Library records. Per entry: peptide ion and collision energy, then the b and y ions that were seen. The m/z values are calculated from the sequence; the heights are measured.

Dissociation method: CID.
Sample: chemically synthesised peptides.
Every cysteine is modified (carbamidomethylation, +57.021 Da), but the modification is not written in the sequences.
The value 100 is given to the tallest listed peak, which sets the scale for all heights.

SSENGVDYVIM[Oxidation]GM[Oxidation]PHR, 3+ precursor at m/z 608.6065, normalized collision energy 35
m=825.35;h=100 b15++ / m=825.37;h=100 y14++ / m=760.85;h=96 y13++ / m=703.83;h=58 y12++ / m=625.79;h=50 y10++ / m=675.32;h=19 y11++ / m=568.27;h=16 y9++ / m=409.23;h=9 y3 /
m=437.21;h=8 y7++ / m=574.25;h=8 b6 / m=868.89;h=8 y15++ / m=486.74;h=7 y8++ / m=873.41;h=7 y7 / m=380.67;h=4 y6++ / m=418.16;h=4 b4 / m=556.27;h=3 y4 /
m=613.29;h=3 y5 / m=689.27;h=3 b7 / m=475.18;h=3 b5 / m=175.07;h=2 b2 / m=175.12;h=2 y1 / m=304.11;h=2 b3 / m=951.41;h=2 b9 / m=972.48;h=2 y8 /
m=852.34;h=1 b8 / m=307.15;h=1 y5++ / m=1135.54;h=1 y9 / m=1250.57;h=1 y10 / m=312.18;h=1 y2 / m=1064.49;h=1 b10 / m=205.12;h=1 y3++ / m=278.64;h=1 y4++ /
m=1268.55;h=1 b12 / m=1211.52;h=1 b11

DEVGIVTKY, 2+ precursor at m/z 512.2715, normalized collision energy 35
m=842.46;h=100 b8 / m=680.40;h=55 y6 / m=182.08;h=40 y1 / m=245.08;h=37 b2 / m=779.47;h=32 y7 / m=613.32;h=26 b6 / m=714.37;h=25 b7 / m=411.22;h=24 y3 /
m=421.73;h=23 b8++ / m=344.15;h=21 b3 / m=310.18;h=20 y2 / m=401.17;h=15 b4 / m=623.38;h=7 y5 / m=390.24;h=5 y7++ / m=312.19;h=1 y5++ / m=454.76;h=1 y8++ /
m=514.25;h=1 b5

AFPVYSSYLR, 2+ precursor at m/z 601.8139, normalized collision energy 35
m=492.76;h=100 y8++ / m=984.51;h=13 y8 / m=788.39;h=8 y6 / m=625.33;h=3 y5 / m=578.30;h=2 b5 / m=219.11;h=2 b2 / m=538.30;h=2 y4 / m=415.23;h=2 b4 /
m=887.46;h=1 y7 / m=451.27;h=1 y3 / m=665.33;h=1 b6 / m=752.36;h=1 b7 / m=566.30;h=1 y9++ / m=316.17;h=1 b3 / m=1028.51;h=1 b9 / m=288.20;h=1 y2 /
m=915.42;h=1 b8 / m=175.12;h=1 y1 / m=444.23;h=1 y7++ / m=313.17;h=1 y5++ / m=1131.58;h=1 y9

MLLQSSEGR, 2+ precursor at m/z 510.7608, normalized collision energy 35
m=535.25;h=100 y5 / m=776.39;h=99 y7 / m=245.13;h=90 b2 / m=663.31;h=84 y6 / m=358.22;h=45 b3 / m=448.22;h=41 y4 / m=486.27;h=38 b4 / m=361.18;h=23 y3 /
m=232.14;h=20 y2 / m=445.24;h=16 y8++ / m=175.12;h=13 y1 / m=573.31;h=9 b5 / m=789.38;h=7 b7 / m=332.16;h=5 y6++ / m=889.47;h=5 y8 / m=660.34;h=4 b6 /
m=268.13;h=3 y5++

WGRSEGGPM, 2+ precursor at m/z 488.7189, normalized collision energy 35
m=247.11;h=100 y2 / m=730.33;h=95 b7 / m=414.19;h=44 b8++ / m=400.21;h=30 b3 / m=616.28;h=27 b5 / m=790.35;h=21 y8 / m=673.31;h=21 b6 / m=304.13;h=17 y3 /
m=361.15;h=16 y4 / m=733.33;h=9 y7 / m=577.23;h=4 y6 / m=365.67;h=4 b7++ / m=244.11;h=4 b2 / m=244.12;h=4 b4++ / m=150.06;h=2 y1 / m=827.38;h=1 b8 /
m=367.17;h=1 y7++ / m=337.16;h=1 b6++

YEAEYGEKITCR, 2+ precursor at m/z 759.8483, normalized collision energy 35
m=613.80;h=100 y10++ / m=1026.50;h=64 y8 / m=863.44;h=56 y7 / m=677.38;h=38 y5 / m=436.20;h=29 y3 / m=549.28;h=28 y4 / m=678.32;h=25 y11++ / m=293.11;h=20 b2 /
m=1226.58;h=17 y10 / m=513.76;h=16 y8++ / m=364.15;h=16 b3 / m=578.28;h=15 y9++ / m=1083.50;h=15 b9 / m=1155.55;h=11 y9 / m=493.19;h=11 b4 / m=806.42;h=10 y6 /
m=842.32;h=8 b7 / m=656.26;h=7 b5 / m=1184.55;h=4 b10 / m=970.42;h=4 b8 / m=713.28;h=4 b6 / m=672.79;h=4 b11++ / m=542.25;h=3 b9++ / m=1344.58;h=3 b11 /
m=335.15;h=3 y2 / m=432.22;h=3 y7++ / m=592.78;h=3 b10++

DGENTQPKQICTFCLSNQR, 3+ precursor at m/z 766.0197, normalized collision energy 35
m=826.41;h=100 y13++ / m=777.37;h=43 y6 / m=504.25;h=40 y4 / m=742.30;h=32 b7 / m=617.34;h=31 y5 / m=940.96;h=31 y15++ / m=1025.48;h=23 y8 / m=645.25;h=23 b6 /
m=417.22;h=22 y3 / m=998.45;h=22 b9 / m=840.36;h=21 b14++ / m=636.29;h=20 b11++ / m=924.44;h=20 y7 / m=303.18;h=13 y2 / m=1061.47;h=13 b18++ / m=686.81;h=12 b12++ /
m=649.80;h=12 y10++ / m=997.44;h=12 b17++ / m=593.26;h=12 y9++ / m=890.44;h=12 y14++ / m=1062.50;h=12 y17++ / m=1185.51;h=11 y9 / m=1111.54;h=10 b10 / m=389.19;h=7 y6++ /
m=513.25;h=7 y8++ / m=1271.57;h=7 b11 / m=1372.62;h=7 b12 / m=462.72;h=6 y7++ / m=416.14;h=6 b4 / m=870.40;h=6 b8 / m=556.27;h=6 b10++ / m=302.10;h=4 b3 /
m=517.19;h=4 b5 / m=1091.01;h=4 y18++ / m=760.35;h=2 b13++ / m=1298.60;h=2 y10 / m=1519.68;h=2 b13 / m=1426.66;h=1 y11 / m=309.17;h=1 y5++ / m=1779.86;h=1 y14

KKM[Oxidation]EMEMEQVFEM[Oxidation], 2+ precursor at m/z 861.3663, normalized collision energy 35
m=797.32;h=100 y12++ / m=778.84;h=42 b12++ / m=1280.57;h=21 b10 / m=442.16;h=8 y3 / m=793.36;h=7 b6 / m=798.33;h=7 y6 / m=1427.64;h=7 b11 / m=714.32;h=7 b11++ /
m=1181.50;h=7 b9 / m=1053.44;h=6 b8 / m=664.32;h=5 b5 / m=640.79;h=4 b10++ / m=541.23;h=4 y4 / m=929.37;h=3 y7 / m=1556.68;h=3 b12 / m=669.29;h=3 y5 /
m=924.40;h=3 b7 / m=295.10;h=2 y2 / m=1593.63;h=2 y12 / m=591.25;h=1 b9++ / m=1058.42;h=1 y8 / m=1189.46;h=1 y9 / m=404.23;h=1 b3 / m=1465.54;h=1 y11 /
m=533.28;h=1 b4 / m=527.22;h=1 b8++ / m=1318.50;h=1 y10 / m=397.18;h=1 b6++ / m=257.20;h=1 b2

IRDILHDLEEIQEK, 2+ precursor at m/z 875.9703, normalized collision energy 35
m=863.47;h=100 b7 / m=802.92;h=88 b13++ / m=617.82;h=64 b10++ / m=1234.64;h=59 b10 / m=738.40;h=52 b12++ / m=1347.73;h=51 b11 / m=888.47;h=49 y7 / m=1105.60;h=45 b9 /
m=748.45;h=36 b6 / m=611.39;h=30 b5 / m=976.56;h=24 b8 / m=646.34;h=24 y5 / m=1003.49;h=23 y8 / m=1475.79;h=23 b12 / m=517.30;h=23 y4 / m=674.37;h=21 b11++ /
m=1140.55;h=18 y9 / m=775.38;h=16 y6 / m=385.22;h=14 b3 / m=1366.72;h=10 y11 / m=1481.75;h=9 y12 / m=553.30;h=8 b9++ / m=1253.64;h=8 y10 / m=498.30;h=8 b4 /
m=404.21;h=7 y3 / m=432.24;h=6 b7++ / m=1604.83;h=5 b13 / m=819.43;h=4 y13++ / m=488.78;h=3 b8++ / m=276.16;h=3 y2 / m=270.19;h=2 b2 / m=741.38;h=2 y12++ /
m=502.25;h=1 y8++ / m=627.32;h=1 y10++

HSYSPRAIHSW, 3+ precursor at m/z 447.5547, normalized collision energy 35
m=568.78;h=100 b10++ / m=525.27;h=84 b9++ / m=292.13;h=49 y2 / m=602.30;h=47 y10++ / m=205.10;h=23 y1 / m=456.74;h=13 b8++ / m=558.78;h=12 y9++ / m=225.10;h=11 b2 /
m=364.68;h=9 b6++ / m=429.19;h=8 y3 / m=912.47;h=7 b8 / m=433.74;h=7 y7++ / m=477.25;h=2 y8++ / m=388.16;h=2 b3 / m=400.20;h=2 b7++ / m=475.19;h=1 b4 /
m=613.31;h=1 y5 / m=542.27;h=1 y4 / m=572.25;h=1 b5 / m=953.50;h=1 y8 / m=728.35;h=1 b6 / m=866.46;h=1 y7 / m=307.16;h=1 y5++ / m=799.38;h=1 b7 /
m=238.10;h=1 b4++ / m=215.10;h=1 y3++